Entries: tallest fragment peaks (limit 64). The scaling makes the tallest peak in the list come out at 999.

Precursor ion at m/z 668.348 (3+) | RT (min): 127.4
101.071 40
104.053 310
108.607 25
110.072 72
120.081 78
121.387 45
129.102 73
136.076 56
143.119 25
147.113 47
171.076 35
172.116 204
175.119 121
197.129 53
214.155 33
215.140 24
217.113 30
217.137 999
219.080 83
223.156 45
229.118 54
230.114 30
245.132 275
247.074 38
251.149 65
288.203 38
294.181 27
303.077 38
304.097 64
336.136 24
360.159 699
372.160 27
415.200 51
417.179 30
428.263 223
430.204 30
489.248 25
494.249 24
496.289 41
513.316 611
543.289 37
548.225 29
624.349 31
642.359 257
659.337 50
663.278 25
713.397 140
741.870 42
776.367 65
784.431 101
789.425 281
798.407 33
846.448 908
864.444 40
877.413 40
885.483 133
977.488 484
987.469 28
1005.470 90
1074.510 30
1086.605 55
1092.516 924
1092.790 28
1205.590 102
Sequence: KACGDSTLTQITAGLDPVGR
Assignment confidence: fairly confident
Calculated mass: 2002.0153 Da | Matched intensity: 12% | Bond coverage: 10 of 19 | Protein match: Guanine nucleotide-binding protein G(I)/G(S)/G(T) subunit beta-2 (GNB2, P62879) | Position in protein: 23-42 | Taxon: Homo sapiens | Neutral mass: 2002.022 Da | Order not shown by the fragments: K1-T7, G14-L15, P17-G19
Labelled peaks:
101.071 imm Q
175.119 y1
428.263 y4
430.204 b9-H2O++
543.289 y5
663.278 b7
713.397 y7
776.367 b8
784.431 y8
877.413 b9
885.483 y9
987.469 b10-H2O
1005.470 b10

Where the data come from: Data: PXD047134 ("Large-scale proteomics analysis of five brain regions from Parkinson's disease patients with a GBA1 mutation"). Species sampled: Homo sapiens. Conditions of this sample: material: brain tissue; clinical group: idiopathic Parkinson's disease. The proteins had been digested by trypsin. Note that the data were acquired on Q Exactive HF with HCD fragmentation.